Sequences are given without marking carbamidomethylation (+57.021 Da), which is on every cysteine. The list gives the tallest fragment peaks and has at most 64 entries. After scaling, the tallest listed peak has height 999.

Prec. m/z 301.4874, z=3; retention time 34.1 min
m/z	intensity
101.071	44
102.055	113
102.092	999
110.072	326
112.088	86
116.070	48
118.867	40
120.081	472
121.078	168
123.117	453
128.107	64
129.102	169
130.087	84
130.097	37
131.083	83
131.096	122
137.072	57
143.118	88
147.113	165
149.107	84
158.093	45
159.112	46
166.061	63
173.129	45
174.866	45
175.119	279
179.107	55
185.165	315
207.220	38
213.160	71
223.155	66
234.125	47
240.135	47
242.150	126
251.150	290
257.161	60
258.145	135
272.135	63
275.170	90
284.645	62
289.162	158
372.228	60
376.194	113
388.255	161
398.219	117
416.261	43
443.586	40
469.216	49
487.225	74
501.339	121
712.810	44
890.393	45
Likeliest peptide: LHFESNR - strong, 95%
Chemical formula: C39H59N13O12; Theoretical neutral mass: 901.4406 Da; Backbone bonds with an ion: 5 of 6; From protein: Calcineurin-like phosphoesterase domain-containing protein (LOC112290065, A0A2K1JRS2); Organism: Physcomitrium patens; Measured neutral mass: 901.440 Da; Residues the ladder does not order: L1-H2
Fragment assignments: 102.055 E immonium, 110.072 H immonium, 112.088 R-NH3 immonium, 120.081 F immonium, 158.093 y1-NH3, 175.119 y1, 223.155 a2, 251.150 b2, 272.135 y2-NH3, 289.162 y2, 376.194 y3, 398.219 b3, 487.225 y4-H2O

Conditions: Species sampled: Physcomitrium patens. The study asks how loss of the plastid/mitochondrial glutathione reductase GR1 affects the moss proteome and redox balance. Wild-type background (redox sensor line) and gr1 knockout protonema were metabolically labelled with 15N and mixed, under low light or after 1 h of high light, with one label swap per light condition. The sample: material: protonema; treatment: high light; time: 1 h; mixed genotypes: wild type background (plastid roGFP2 sensor line) and gr1 knockout. Digestion enzyme: trypsin. Note that the data were acquired on Q Exactive with HCD fragmentation.